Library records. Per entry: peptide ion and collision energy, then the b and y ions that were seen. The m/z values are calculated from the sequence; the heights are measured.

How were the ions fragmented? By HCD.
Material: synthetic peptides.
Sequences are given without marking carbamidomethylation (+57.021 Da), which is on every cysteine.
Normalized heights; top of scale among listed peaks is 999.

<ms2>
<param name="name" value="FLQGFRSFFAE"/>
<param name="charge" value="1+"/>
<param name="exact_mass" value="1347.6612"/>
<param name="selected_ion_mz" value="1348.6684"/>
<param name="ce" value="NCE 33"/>
<mz_array>148.060 219.098 261.160 366.166 389.218 446.240 513.234 593.308 600.266 749.409 756.367 836.441 903.436 960.457 983.510 1088.516 1130.578 1201.600 1201.615</mz_array>
<intensity_array>31 37 296 89 425 346 33 177 42 999 274 254 172 270 161 142 214 592 592</intensity_array>
<assignment>"y1" "y2" "b2" "y3" "b3" "b4" "y4" "b5" "y5" "b6" "y6" "b7" "y7" "y8" "b8" "y9" "b9" "y10" "b10"</assignment>
</ms2>

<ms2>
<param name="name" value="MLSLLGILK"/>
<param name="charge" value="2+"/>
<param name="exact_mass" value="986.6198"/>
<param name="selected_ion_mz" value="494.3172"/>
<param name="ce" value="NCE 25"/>
<mz_array>147.113 245.132 260.197 332.164 372.255 373.281 428.797 430.302 445.248 543.386 558.332 615.353 656.471 728.438 743.503 841.522 856.587</mz_array>
<intensity_array>22 303 33 42 5 7 19 76 12 90 6 5 83 5 999 2 206</intensity_array>
<assignment>"y1" "b2" "y2" "b3" "y7^2" "y3" "y8^2" "y4" "b4" "y5" "b5" "b6" "y6" "b7" "y7" "b8" "y8"</assignment>
</ms2>

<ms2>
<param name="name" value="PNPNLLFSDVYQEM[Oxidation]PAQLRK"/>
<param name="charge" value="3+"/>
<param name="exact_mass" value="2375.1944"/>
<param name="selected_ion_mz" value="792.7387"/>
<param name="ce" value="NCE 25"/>
<mz_array>147.113 212.103 356.727 423.199 430.245 536.283 544.357 640.327 649.367 689.861 712.446 747.375 790.891 796.435 859.482 864.425 920.967 977.509 988.524 998.494 1034.530 1083.057 1097.563 1116.583 1140.078 1279.646 1378.715 1727.842</mz_array>
<intensity_array>5 392 7 6 7 34 5 18 38 20 61 8 74 19 24 219 186 59 26 17 44 999 17 15 36 15 7 6</intensity_array>
<assignment>"y1" "b2" "y6^2" "b4" "y7^2" "b5" "y4" "y10^2" "b6" "y11^2" "y6" "y12^2" "y13^2" "b7" "y7" "y14^2" "y15^2" "y16^2" "y8" "b9" "y17^2" "y18^2" "b10" "y9" "y19^2" "y10" "y11" "y14"</assignment>
</ms2>

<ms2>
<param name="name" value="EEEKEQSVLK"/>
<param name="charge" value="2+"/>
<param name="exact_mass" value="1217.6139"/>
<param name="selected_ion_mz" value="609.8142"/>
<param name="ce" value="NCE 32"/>
<mz_array>147.113 259.092 260.197 359.265 388.135 416.250 430.685 446.297 480.219 480.772 516.230 545.293 574.356 645.273 703.398 773.331 831.493 860.363 959.432 960.536 1072.516 1089.579</mz_array>
<intensity_array>999 349 887 103 76 260 40 278 54 416 40 166 334 110 821 75 488 137 181 436 100 26</intensity_array>
<assignment>"y1" "b2" "y2" "y3" "b3" "y7^2" "b7^2" "y4" "b8^2" "y8^2" "b4" "y9^2" "y5" "b5" "y6" "b6" "y7" "b7" "b8" "y8" "b9" "y9"</assignment>
</ms2>

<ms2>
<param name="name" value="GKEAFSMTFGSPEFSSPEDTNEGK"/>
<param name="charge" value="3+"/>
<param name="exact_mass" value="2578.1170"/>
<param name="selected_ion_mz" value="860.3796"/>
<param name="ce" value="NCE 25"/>
<mz_array>147.113 186.124 204.134 315.166 333.177 386.203 445.199 447.220 488.715 532.231 533.272 548.267 572.261 605.765 620.304 620.787 663.294 685.308 718.812 751.344 758.842 762.328 790.839 792.337 802.359 845.875 852.392 864.373 889.390 914.897 976.422 999.460 1056.482 1063.454 1143.514 1188.502 1210.522 1339.565 1369.609 1436.618 1516.678 1580.671 1603.710 1690.742</mz_array>
<intensity_array>19 52 75 34 25 46 453 57 136 18 90 85 22 46 55 22 87 80 574 73 41 57 12 64 44 29 79 24 999 17 354 70 50 382 294 12 168 46 105 104 21 21 20 31</intensity_array>
<assignment>"y1" "b2" "y2" "b3" "y3" "b4" "y8^2" "y4" "y9^2" "y10^2" "b5" "y5" "b11^2" "y11^2" "b6" "b12^2" "y6" "b13^2" "y13^2" "b7" "b14^2" "y14^2" "y15^2" "y7" "b15^2" "b16^2" "b8" "y16^2" "y8" "y17^2" "y9" "b9" "b10" "y10" "b11" "b22^2" "y11" "y12" "b13" "y13" "b14" "y15" "b15" "b16"</assignment>
</ms2>

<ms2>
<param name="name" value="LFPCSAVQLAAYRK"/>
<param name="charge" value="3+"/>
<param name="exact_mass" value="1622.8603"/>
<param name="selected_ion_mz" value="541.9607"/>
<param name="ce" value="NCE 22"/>
<mz_array>147.113 261.160 303.214 304.679 358.213 361.221 466.277 510.303 537.314 553.819 608.352 633.835 682.361 721.436 739.385 755.895 849.494 948.562 1106.632</mz_array>
<intensity_array>2 123 1 3 1 3 4 2 11 9 11 20 999 7 1 12 4 2 3</intensity_array>
<assignment>"y1" "b2" "y2" "y5^2" "b3" "y6^2" "y3" "y9^2" "y4" "y10^2" "y5" "y11^2" "y12^2" "y6" "b13^2" "y13^2" "y7" "y8" "y10"</assignment>
</ms2>

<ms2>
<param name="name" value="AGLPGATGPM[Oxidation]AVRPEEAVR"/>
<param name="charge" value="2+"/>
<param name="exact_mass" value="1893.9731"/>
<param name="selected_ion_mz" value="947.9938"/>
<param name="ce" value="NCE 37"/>
<mz_array>175.119 242.150 274.187 339.203 345.224 467.261 474.267 513.788 568.309 625.330 700.362 827.422 940.456 1026.569</mz_array>
<intensity_array>999 106 49 35 423 62 353 99 76 34 584 69 140 52</intensity_array>
<assignment>"y1" "b3" "y2" "b4" "y3" "b6" "y4" "y9^2" "b7" "b8" "y6" "y16^2" "b11" "y9"</assignment>
</ms2>

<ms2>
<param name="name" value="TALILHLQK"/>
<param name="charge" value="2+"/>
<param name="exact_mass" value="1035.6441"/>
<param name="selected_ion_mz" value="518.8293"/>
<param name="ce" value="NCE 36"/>
<mz_array>147.113 173.092 263.161 275.171 286.176 319.703 376.245 388.255 399.260 432.787 468.305 512.344 525.314 638.398 649.403 751.482 762.487 864.567 890.546 935.604</mz_array>
<intensity_array>155 999 22 141 453 45 67 339 63 85 34 20 486 625 52 441 27 298 8 51</intensity_array>
<assignment>"y1" "b2" "y4^2" "y2" "b3" "y5^2" "y6^2" "y3" "b4" "y7^2" "y8^2" "b5" "y4" "y5" "b6" "y6" "b7" "y7" "b8" "y8"</assignment>
</ms2>